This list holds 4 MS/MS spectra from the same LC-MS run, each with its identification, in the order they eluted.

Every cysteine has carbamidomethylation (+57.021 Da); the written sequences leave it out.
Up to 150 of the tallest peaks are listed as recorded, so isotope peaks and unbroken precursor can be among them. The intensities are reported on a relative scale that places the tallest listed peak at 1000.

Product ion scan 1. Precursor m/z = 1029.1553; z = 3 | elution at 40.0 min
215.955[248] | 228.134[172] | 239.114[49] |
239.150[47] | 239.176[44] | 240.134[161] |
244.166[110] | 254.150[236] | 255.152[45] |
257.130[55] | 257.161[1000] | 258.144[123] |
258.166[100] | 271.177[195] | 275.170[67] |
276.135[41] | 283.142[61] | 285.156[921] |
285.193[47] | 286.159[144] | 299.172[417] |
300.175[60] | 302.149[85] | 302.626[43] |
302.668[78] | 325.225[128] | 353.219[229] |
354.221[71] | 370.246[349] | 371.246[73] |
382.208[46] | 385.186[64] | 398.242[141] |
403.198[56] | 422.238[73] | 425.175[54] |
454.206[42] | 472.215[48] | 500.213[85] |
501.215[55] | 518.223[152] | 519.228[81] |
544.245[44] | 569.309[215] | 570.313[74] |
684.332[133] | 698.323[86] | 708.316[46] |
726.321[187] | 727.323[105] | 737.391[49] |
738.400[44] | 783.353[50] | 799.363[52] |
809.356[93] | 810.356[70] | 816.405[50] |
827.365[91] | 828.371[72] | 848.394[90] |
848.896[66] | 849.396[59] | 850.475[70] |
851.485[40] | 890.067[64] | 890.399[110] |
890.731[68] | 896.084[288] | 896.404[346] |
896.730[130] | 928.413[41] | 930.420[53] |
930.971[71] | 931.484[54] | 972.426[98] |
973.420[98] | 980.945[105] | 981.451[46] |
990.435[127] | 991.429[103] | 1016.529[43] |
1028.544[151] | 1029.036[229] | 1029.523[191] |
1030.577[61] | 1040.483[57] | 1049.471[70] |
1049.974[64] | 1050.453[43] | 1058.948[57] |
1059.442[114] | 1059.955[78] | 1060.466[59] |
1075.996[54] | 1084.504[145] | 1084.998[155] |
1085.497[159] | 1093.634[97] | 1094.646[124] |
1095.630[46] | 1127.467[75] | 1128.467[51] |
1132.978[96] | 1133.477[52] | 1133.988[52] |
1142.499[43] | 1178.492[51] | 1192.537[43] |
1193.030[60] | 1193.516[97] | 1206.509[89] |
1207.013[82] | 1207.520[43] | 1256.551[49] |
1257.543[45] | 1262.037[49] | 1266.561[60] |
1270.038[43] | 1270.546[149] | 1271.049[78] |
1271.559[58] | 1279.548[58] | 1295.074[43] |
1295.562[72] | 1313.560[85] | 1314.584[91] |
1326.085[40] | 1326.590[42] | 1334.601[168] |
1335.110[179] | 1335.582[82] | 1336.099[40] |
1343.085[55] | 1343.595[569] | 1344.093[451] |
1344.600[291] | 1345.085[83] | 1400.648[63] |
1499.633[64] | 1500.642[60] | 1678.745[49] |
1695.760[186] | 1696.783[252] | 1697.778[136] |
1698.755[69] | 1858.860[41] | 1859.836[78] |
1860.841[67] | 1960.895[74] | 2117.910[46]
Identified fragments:
275.170,y_2+ +QK
422.238,y_3+ +F
569.309,y_4+ +F
684.332,y_5+ +D
799.363,y_6+ +D
928.413,y_7+ +E
1084.504,y_8+ +R
1256.551,y_10+ +GD
1313.560,y_11+ +G
1499.633,y_12+ +W
1695.760,y_14+ +PV
848.394,y_14++
1858.860,y_15+ +Y
1192.537,y_20++
1343.085,y_23++ +PGF
285.156,b_4+
398.242,b_5+ +L
257.161,y_2-H2O+
258.144,y_2-NH3+
1678.745,y_14-NH3+
1040.483,y_17-NH3++
1075.996,y_18-NH3++
1334.601,y_23-NH3++
370.246,a_5+
228.134,int(GAV)
302.149,int(PGF)
403.198,int(PGFT)
425.175,int(TDAH)
518.223,int(PGFTD)
258.166,y_2-H2O+ M+1
286.159,b_4+ M+1
371.246,a_5+ M+1
519.228,int(PGFTD) M+1
570.313,y_4+ M+1
848.896,y_14++ M+1
849.396,y_14++ M+2
1085.497,y_8+ M+1
1193.030,y_20++ M+1
1335.110,y_23-NH3++ M+1
1343.595,y_23++ M+1
1344.093,y_23++ M+2
1344.600,y_23++ M+3
1500.642,y_12+ M+1
Putative IDs: {"GGAVLPGFTDAHTYPVWGGDREDDFFQK picked at isotope +3": "99%"}
Modified residues: none

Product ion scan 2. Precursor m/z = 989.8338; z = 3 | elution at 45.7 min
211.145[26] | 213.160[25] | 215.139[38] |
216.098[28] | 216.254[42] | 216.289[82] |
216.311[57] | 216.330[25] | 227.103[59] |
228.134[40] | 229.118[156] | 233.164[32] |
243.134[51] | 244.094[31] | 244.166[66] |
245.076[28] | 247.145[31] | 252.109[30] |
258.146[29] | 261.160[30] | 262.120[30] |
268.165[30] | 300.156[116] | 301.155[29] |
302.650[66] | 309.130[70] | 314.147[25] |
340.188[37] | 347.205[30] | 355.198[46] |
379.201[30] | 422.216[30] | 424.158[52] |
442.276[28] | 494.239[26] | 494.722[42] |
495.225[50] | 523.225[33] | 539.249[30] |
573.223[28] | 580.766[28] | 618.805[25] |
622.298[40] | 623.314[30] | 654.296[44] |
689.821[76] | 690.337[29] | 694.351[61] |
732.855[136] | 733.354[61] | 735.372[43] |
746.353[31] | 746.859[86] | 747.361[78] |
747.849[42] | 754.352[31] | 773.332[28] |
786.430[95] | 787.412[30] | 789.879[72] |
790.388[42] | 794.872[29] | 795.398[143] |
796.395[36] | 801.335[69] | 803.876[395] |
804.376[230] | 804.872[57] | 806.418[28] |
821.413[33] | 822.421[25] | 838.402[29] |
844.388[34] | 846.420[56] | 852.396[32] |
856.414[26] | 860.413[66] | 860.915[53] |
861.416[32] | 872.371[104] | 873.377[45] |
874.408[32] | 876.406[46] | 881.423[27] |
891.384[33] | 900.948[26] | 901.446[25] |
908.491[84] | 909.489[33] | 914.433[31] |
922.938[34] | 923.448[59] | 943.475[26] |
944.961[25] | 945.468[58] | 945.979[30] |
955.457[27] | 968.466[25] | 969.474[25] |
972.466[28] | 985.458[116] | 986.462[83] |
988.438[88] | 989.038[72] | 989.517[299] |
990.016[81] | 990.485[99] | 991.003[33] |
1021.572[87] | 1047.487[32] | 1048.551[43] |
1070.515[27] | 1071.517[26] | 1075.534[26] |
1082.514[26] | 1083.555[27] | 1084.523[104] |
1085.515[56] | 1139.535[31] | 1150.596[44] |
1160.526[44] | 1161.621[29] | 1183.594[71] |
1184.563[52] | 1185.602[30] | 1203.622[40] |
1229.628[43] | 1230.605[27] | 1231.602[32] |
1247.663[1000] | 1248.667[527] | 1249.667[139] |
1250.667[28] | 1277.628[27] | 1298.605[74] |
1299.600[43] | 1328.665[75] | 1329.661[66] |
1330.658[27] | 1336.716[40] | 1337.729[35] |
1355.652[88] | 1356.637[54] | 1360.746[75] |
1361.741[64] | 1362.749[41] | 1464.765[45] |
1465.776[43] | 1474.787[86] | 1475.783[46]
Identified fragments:
347.205,y_3+ +TAR
623.314,y_5+ +FE
694.351,y_6+ +A
795.398,y_7+ +T
908.491,y_8+ +L
1021.572,y_9+ +L
1150.596,y_10+ +E
1247.663,y_11+ +P
1360.746,y_12+ +I
1474.787,y_13+ +N
806.418,y_14++ +H
229.118,b_2+ +VE
300.156,b_3+ +A
801.335,b_7+
872.371,b_8+ +A
985.458,b_9+ +I
1084.523,b_10+ +V
1183.594,b_11+ +V
1298.605,b_12+ +D
1355.652,b_13+ +G
746.859,b_14++ +H
803.876,b_15++ +N
860.413,b_16++ +I
794.872,b_15-H2O++
211.145,int(IP)
213.160,int(IV)
215.139,int(LT)
227.103,int(PE)
228.134,int(NI)
243.134,int(EL)
252.109,int(HN)
309.130,int(GHN)
340.188,int(IPE)
422.216,int(GHNI)
424.158,int(DGHN)
747.361,b_14++ M+1
796.395,y_7+ M+1
804.376,b_15++ M+1
804.872,b_15++ M+2
860.915,b_16++ M+1
861.416,b_16++ M+2
873.377,b_8+ M+1
909.489,y_8+ M+1
986.462,b_9+ M+1
1248.667,y_11+ M+1
1249.667,y_11+ M+2
1250.667,y_11+ M+3
1299.600,b_12+ M+1
1361.741,y_12+ M+1
1362.749,y_12+ M+2
1475.783,y_13+ M+1
Putative IDs: {"VEAFGCHAIVVDGHNIPELLTAFETAR picked at isotope +1": "99%"}
Modified residues: only the fixed ones

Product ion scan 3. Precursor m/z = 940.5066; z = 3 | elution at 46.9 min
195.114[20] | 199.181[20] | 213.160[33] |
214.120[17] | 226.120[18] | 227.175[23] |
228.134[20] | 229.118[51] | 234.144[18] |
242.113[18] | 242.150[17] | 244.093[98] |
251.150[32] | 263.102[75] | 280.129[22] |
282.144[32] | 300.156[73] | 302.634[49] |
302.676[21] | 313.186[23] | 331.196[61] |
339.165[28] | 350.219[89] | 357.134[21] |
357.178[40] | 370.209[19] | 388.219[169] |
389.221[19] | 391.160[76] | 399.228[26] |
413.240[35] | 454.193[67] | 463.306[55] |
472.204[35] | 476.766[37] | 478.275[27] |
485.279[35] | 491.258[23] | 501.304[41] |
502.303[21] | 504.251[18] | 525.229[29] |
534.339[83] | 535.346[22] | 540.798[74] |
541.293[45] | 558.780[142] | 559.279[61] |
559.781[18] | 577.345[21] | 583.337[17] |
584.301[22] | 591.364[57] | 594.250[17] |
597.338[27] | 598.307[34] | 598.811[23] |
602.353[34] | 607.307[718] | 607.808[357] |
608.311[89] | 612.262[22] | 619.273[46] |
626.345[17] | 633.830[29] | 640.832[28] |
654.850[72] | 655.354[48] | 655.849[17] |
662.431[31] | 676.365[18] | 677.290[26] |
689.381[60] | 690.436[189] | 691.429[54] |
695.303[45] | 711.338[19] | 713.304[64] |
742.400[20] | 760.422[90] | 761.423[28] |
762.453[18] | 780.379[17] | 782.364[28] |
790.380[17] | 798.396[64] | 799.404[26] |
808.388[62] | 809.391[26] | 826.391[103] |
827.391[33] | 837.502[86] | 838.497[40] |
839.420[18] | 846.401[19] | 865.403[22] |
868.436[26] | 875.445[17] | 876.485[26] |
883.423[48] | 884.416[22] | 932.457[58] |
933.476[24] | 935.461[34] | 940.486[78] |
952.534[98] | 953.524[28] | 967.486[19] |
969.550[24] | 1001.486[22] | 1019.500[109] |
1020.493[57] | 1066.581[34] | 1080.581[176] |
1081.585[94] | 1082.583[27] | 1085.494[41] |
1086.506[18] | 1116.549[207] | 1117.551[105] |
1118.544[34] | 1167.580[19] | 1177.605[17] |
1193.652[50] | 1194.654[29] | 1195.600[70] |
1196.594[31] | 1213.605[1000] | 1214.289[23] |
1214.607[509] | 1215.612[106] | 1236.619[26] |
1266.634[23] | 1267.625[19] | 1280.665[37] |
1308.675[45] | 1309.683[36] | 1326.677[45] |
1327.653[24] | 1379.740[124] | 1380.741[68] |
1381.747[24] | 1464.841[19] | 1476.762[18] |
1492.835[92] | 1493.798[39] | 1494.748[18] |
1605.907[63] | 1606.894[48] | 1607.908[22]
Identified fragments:
234.144,y_2+ +SK
331.196,y_3+ +P
388.219,y_4+ +G
501.304,y_5+ +I
602.353,y_6+ +T
689.381,y_7+ +S
760.422,y_8+ +A
875.445,y_9+ +D
932.457,y_10+ +G
1019.500,y_11+ +S
1116.549,y_12+ +P
558.780,y_12++
1213.605,y_13+ +P
607.307,y_13++
1326.677,y_14+ +L
213.160,b_2+ +LV
350.219,b_3+ +H
463.306,b_4+ +L
534.339,b_5+ +A
591.364,b_6+ +G
690.436,b_7+ +V
837.502,b_8+ +F
952.534,b_9+ +D
476.766,b_9++
1080.581,b_10+ +Q
540.798,b_10++
1193.652,b_11+ +I
597.338,b_11++
1308.675,b_12+ +D
654.850,b_12++
1379.740,b_13+ +A
1492.835,b_14+ +L
1605.907,b_15+ +L
313.186,y_3-H2O+
370.209,y_4-H2O+
242.150,y_5-H2O++
742.400,y_8-H2O+
1001.486,y_11-H2O+
1195.600,y_13-H2O+
598.307,y_13-H2O++
1493.798,y_16-NH3+
662.431,a_7+
195.114,int(PP)
199.181,int(LL-CO)
227.175,int(LL)
228.134,int(AGV)
229.118,int(ID)
242.113,int(PSG)
244.093,int(DQ)
251.150,int(HL)
263.102,int(FD)
282.144,int(PPS)
300.156,int(IDA)
339.165,int(PPSG)
357.178,int(DQI)
391.160,int(FDQ)
413.240,int(IDAL)
454.193,int(PPSGD)
472.204,int(DQID)
525.229,int(PPSGDA)
389.221,y_4+ M+1
502.303,y_5+ M+1
535.346,b_5+ M+1
559.279,y_12++ M+1
559.781,y_12++ M+2
598.811,y_13-H2O++ M+1
607.808,y_13++ M+1
608.311,y_13++ M+2
655.354,b_12++ M+1
761.423,y_8+ M+1
1081.585,b_10+ M+1
1082.583,b_10+ M+2
1117.551,y_12+ M+1
1194.654,b_11+ M+1
1196.594,y_13-H2O+ M+1
1214.607,y_13+ M+1
1215.612,y_13+ M+2
1309.683,b_12+ M+1
1380.741,b_13+ M+1
1381.747,b_13+ M+2
Putative IDs: {"LVHLAGVFDQIDALLPPSGDASTIGPSK picked at isotope +1": "99%"}
Modified residues: none

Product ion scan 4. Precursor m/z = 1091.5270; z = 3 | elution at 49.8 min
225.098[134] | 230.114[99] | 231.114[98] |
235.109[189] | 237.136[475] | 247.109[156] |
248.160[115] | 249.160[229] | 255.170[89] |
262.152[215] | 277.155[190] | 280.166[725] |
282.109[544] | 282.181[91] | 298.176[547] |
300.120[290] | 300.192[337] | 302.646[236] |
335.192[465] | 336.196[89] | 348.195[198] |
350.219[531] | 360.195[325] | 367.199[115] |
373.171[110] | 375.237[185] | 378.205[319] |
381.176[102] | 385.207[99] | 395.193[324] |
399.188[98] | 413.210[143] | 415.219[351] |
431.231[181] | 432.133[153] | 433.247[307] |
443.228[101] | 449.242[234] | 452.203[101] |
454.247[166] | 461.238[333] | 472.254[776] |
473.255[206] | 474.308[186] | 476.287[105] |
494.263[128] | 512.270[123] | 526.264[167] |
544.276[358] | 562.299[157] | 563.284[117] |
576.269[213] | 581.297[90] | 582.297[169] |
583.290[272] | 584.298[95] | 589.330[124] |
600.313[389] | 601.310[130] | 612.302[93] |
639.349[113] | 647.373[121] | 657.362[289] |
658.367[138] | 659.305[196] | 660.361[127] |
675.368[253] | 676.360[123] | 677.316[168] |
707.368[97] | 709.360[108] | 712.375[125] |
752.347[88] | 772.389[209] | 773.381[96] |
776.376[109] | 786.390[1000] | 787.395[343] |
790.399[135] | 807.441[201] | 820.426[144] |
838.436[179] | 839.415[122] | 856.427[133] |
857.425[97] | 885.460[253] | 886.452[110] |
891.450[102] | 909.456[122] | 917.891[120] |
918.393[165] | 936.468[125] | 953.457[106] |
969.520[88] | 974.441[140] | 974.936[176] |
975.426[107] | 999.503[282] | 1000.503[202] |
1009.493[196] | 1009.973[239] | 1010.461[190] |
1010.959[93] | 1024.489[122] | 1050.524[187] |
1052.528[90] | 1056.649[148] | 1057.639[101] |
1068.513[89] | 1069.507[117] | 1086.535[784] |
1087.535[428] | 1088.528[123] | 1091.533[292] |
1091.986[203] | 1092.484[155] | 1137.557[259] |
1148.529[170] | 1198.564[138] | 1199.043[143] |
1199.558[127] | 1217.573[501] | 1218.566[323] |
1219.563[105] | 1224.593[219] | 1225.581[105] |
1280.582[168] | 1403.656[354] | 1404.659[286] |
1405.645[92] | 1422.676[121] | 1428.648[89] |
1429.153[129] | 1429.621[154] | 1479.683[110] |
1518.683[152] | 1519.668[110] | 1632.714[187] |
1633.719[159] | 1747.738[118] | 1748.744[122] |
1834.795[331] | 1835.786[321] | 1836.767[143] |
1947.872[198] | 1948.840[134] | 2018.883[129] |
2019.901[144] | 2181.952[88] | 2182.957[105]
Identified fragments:
248.160,y_2+ +TK
335.192,y_3+ +S
472.254,y_4+ +H
600.313,y_5+ +Q
786.390,y_6+ +W
885.460,y_7+ +V
443.228,y_7++
999.503,y_8+ +N
1086.535,y_9+ +S
1217.573,y_10+ +M
1403.656,y_11+ +W
1518.683,y_12+ +D
1632.714,y_13+ +N
1747.738,y_14+ +D
1834.795,y_15+ +S
917.891,y_15++
1947.872,y_16+ +L
974.441,y_16++
2018.883,y_17+ +A
1009.973,y_17++
2181.952,y_18+ +Y
1198.564,y_20++ +TL
1428.648,y_24++
300.192,b_3+ +SIV
415.219,b_4+ +D
512.270,b_5+ +P
454.247,y_4-H2O+
582.297,y_5-H2O+
583.290,y_5-NH3+
1068.513,y_9-H2O+
1069.507,y_9-NH3+
282.181,b_3-H2O+
494.263,b_5-H2O+
581.297,b_6-H2O+
280.166,int(PSL-H2O)
282.109,int(DPS-H2O)
298.176,int(PSL)
300.120,int(DPS)
348.195,int(LYA)
360.195,int(LYT-H2O)
378.205,int(LYT)
399.188,int(VDPS)
449.242,int(TLYA)
452.203,int(WQH)
461.238,int(PSLY)
675.368,int(PSLYTL)
336.196,y_3+ M+1
473.255,y_4+ M+1
584.298,y_5-NH3+ M+1
787.395,y_6+ M+1
918.393,y_15++ M+1
974.936,y_16++ M+1
1000.503,y_8+ M+1
1087.535,y_9+ M+1
1218.566,y_10+ M+1
1219.563,y_10+ M+2
1404.659,y_11+ M+1
1429.153,y_24++ M+1
1633.719,y_13+ M+1
1748.744,y_14+ M+1
1835.786,y_15+ M+1
2019.901,y_17+ M+1
2182.957,y_18+ M+1
Putative IDs: {"SIVDPSLYTLYALSDNDWMSNVWQHSTK picked at isotope +2": "99%"}
Modified residues: none

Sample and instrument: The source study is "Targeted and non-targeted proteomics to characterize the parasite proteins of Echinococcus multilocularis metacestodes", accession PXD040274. Source organism: Echinococcus multilocularis. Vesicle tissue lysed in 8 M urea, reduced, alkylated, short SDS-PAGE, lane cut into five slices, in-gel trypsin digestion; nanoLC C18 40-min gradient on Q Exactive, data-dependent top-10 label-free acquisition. Conditions of this sample: material: metacestode vesicle tissue; method: nanoLC C18, Q Exactive, data-dependent label-free. Protease used: trypsin. The experiment used HCD for fragmentation.